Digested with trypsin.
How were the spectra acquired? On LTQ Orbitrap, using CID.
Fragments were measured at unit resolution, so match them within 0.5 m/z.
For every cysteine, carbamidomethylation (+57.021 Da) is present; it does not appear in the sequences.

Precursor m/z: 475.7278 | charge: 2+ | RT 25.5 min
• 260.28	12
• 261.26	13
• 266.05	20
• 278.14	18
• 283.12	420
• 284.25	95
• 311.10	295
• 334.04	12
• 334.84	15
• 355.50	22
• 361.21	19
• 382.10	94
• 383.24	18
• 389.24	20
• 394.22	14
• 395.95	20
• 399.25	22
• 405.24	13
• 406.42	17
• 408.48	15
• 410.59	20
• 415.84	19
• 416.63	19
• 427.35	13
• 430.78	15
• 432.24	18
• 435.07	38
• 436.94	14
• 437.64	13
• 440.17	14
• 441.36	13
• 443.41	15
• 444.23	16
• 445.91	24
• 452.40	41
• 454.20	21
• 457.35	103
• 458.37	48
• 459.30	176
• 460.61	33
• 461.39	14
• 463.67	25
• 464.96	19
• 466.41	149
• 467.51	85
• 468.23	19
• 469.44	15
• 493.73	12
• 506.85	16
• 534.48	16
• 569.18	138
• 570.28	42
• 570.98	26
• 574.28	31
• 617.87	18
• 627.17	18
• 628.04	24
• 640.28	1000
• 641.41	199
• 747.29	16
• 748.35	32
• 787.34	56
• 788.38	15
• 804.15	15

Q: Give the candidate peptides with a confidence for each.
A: YFAYQMK 0.99

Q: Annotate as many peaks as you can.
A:
| m/z | ion |
|---|---|
| 283.12 | a2 |
| 311.10 | b2 |
| 382.10 | b3 |
| 383.24 | b3 isotope |
| 389.24 | y3-NH3 |
| 569.18 | y4 |
| 570.28 | y4 isotope |
| 640.28 | y5 |
| 641.41 | y5 isotope |

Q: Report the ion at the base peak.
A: The annotation at m/z 640.28 is y5, which stands for the last 5 residues (AYQMK), charge 1+.

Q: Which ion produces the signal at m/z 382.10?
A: The identity of the m/z 382.10 peak is b3: the first 3 residues (YFA), charge 1+.